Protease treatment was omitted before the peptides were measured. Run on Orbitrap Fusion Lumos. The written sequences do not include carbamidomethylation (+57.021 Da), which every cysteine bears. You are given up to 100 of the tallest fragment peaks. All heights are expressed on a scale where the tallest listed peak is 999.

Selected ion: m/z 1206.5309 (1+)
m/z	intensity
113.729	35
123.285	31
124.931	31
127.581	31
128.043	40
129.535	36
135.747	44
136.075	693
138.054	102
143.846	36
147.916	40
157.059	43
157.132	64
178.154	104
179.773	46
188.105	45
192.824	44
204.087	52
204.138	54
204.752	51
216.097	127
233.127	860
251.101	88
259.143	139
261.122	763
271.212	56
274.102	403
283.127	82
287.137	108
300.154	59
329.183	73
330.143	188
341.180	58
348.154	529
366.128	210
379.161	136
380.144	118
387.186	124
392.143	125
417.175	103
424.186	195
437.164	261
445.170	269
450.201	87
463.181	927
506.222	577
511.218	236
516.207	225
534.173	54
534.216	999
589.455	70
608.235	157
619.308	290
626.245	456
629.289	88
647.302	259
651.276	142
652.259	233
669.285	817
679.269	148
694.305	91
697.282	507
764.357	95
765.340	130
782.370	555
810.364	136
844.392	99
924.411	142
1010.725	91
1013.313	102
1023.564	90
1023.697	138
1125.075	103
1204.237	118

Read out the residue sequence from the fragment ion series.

A neutral mass of 1205.524 Da follows from the precursor at m/z 1206.5309 with charge 1+.

b ladder from the N-terminus, baseline proton = 1.007:
b2 261.122: +260.115 = possibly L/I + M(+15.99), or P + Y
b3 424.186: +163.064 = Y
b4 511.218: +87.032 = S
b5 626.245: +115.027 = D
b6 697.282: +71.037 = A
b7 810.364: +113.082 = L/I
b8 924.411: +114.047 = N
Remaining mass between the last b ion and MH+ - H2O: 264.11 = possibly T + Y

Partial sequence: <gap 260.115>YSDALN<gap 264.11>. L = Leu or Ile.

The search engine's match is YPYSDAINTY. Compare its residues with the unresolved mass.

Gap 260.115 -> YP (260.116)
Gap 264.11 -> TY (264.111)
Total: 1205.524 Da calculated, 1205.524 Da from the precursor.

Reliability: 0.99
Explained peaks: {"534.216": "int. PYSDA", "463.181": "int. PYSD", "233.127": "a2", "669.285": "a6", "261.122": "b2", "136.075": "imm. Y", "782.370": "a7", "348.154": "int. PYS", "697.282": "b6", "626.245": "b5", "274.102": "int. SDA", "437.164": "int. YSDA", "647.302": "int. PYSDAI", "511.218": "b4", "366.128": "int. YSD", "424.186": "b3", "330.143": "int. PYS-H2O", "608.235": "b5-H2O", "679.269": "b6-H2O", "924.411": "b8", "379.161": "y3-H2O", "810.364": "b7", "765.340": "y7-H2O", "387.186": "int. SDAI", "283.127": "y2", "329.183": "int. INT", "300.154": "int. DAI"}